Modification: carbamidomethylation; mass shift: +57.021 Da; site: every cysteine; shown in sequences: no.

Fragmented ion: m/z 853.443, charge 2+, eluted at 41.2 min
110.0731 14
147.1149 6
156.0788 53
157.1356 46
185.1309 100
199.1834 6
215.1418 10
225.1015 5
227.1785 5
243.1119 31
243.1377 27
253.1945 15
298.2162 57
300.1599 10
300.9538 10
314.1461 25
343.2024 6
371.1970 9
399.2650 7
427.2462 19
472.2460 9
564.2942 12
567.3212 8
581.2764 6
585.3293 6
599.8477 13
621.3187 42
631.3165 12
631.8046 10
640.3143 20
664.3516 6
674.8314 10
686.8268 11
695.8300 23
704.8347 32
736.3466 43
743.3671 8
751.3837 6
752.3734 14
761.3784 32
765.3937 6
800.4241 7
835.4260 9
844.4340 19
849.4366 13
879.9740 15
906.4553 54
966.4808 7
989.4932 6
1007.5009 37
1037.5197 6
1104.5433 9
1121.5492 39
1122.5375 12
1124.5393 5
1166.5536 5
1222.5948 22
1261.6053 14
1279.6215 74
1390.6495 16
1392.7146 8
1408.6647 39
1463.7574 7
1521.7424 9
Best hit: ALIEGTNTGIDGHLASH
Assignment confidence: 0.99
Mods: none
Molecular formula: C72H116N22O26
Calculated mass: 1704.8431 Da
Cleavages seen: 13 of 16
Peak annotations: y1 (156.0788) | y2 (243.1119) | y3 (314.1461) | y5 (564.2942) | y6 (621.3187) | y7 (736.3466) | y8 (849.4366) | y9 (906.4553) | y10 (1007.5009) | y11 (1121.5492) | y12 (1222.5948) | y14 (1408.6647) | y14^2 (704.8347) | y15 (1521.7424) | y15^2 (761.3784) | b2 (185.1309) | b3 (298.2162) | b6 (585.3293) | b8 (800.4241) | b14 (1392.7146) | b15 (1463.7574) | y2-H2O (225.1015) | y10-H2O (989.4932) | y13-H2O (1261.6053) | y14-H2O (1390.6495) | y14-H2O^2 (695.8300) | y15-H2O^2 (752.3734) | b6-H2O (567.3212) | b13-H2O^2 (631.3165) | b13-NH3^2 (631.8046) | a2 (157.1356) | p-H2O^2 (844.4340) | internal LI-CO (199.1834) | internal IE-CO (215.1418) | internal LI (227.1785) | internal IE (243.1377) | internal IEG (300.1599) | imm(H) (110.0731)

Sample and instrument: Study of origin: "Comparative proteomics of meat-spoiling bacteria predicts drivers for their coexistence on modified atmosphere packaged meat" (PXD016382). Recorded for this sample: material: bacterial cells; medium: meat simulation medium; time: exponential growth phase. Digestion was done with trypsin. How were the spectra acquired? On Q Exactive HF-X, using HCD.